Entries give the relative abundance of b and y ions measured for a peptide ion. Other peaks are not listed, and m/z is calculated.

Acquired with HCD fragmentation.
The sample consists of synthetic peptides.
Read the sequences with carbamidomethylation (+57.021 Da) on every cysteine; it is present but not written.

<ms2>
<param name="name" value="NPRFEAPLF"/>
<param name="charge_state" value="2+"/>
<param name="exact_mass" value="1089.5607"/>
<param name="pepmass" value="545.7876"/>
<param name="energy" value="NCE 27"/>
<mz>166.086 212.103 279.170 322.661 358.180 368.204 376.223 406.706 447.260 463.248 515.273 644.315 715.352 812.405 925.489</mz>
<intensity>0.350 0.020 0.040 0.010 0.150 0.010 0.280 0.730 0.050 0.060 0.010 0.160 1.000 0.010 0.460</intensity>
<label>"y_1" "b_2" "y_2" "b_5^2" "b_6^2" "b_3" "y_3" "b_7^2" "y_4" "b_8^2" "b_4" "b_5" "b_6" "b_7" "b_8"</label>
</ms2>

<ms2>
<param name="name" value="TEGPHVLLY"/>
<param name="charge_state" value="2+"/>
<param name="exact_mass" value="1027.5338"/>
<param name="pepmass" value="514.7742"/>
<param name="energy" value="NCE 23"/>
<mz>182.081 231.098 288.119 295.165 311.153 367.695 399.729 408.249 424.237 464.250 522.231 621.299 644.377 734.383 741.429 798.451 847.467 927.493</mz>
<intensity>0.820 0.200 0.020 0.220 0.020 0.110 0.020 0.010 0.160 0.010 0.020 0.080 0.010 0.450 0.020 0.320 1.000 0.020</intensity>
<label>"y_1" "b_2" "b_3" "y_2" "b_6^2" "b_7^2" "y_7^2" "y_3" "b_8^2" "y_8^2" "b_5" "b_6" "y_5" "b_7" "y_6" "y_7" "b_8" "y_8"</label>
</ms2>

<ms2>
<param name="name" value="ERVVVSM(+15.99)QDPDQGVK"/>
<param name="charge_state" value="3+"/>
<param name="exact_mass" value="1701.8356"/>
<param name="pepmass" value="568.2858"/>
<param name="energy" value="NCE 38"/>
<mz>147.113 216.134 246.181 286.151 303.203 322.174 335.698 385.219 431.261 484.288 546.288 583.356 643.341 670.388 758.368 817.424 886.427 945.482 1060.509 1120.494</mz>
<intensity>0.260 0.020 0.050 0.090 0.130 0.110 0.020 0.110 0.230 0.500 0.110 0.600 1.000 0.240 0.150 0.110 0.060 0.020 0.030 0.020</intensity>
<label>"y_1" "y_4^2" "y_2" "b_2" "y_3" "y_6^2" "b_6^2" "b_3" "y_4" "b_4" "y_5" "b_5" "y_6" "b_6" "y_7" "b_7" "y_8" "b_8" "b_9" "y_10"</label>
</ms2>

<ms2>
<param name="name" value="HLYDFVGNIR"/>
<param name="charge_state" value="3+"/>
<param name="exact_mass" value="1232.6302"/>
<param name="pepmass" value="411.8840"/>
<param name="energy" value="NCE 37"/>
<mz>175.119 251.150 288.203 402.246 414.214 459.267 529.241 558.336 676.309</mz>
<intensity>0.270 0.490 0.060 0.060 0.060 1.000 0.370 0.140 0.070</intensity>
<label>"y_1" "b_2" "y_2" "y_3" "b_3" "y_4" "b_4" "y_5" "b_5"</label>
</ms2>

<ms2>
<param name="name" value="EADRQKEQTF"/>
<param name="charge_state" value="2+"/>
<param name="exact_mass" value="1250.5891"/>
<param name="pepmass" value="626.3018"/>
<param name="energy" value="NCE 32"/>
<mz>166.086 267.134 429.209 472.215 493.239 543.762 600.274 728.369 780.389 857.411 985.470</mz>
<intensity>0.344 0.281 0.281 1.000 0.500 0.188 0.812 0.719 0.125 0.656 0.250</intensity>
<label>"y_1" "y_2" "b_7^2" "b_4" "b_8^2" "b_9^2" "b_5" "b_6" "y_6" "b_7" "b_8"</label>
</ms2>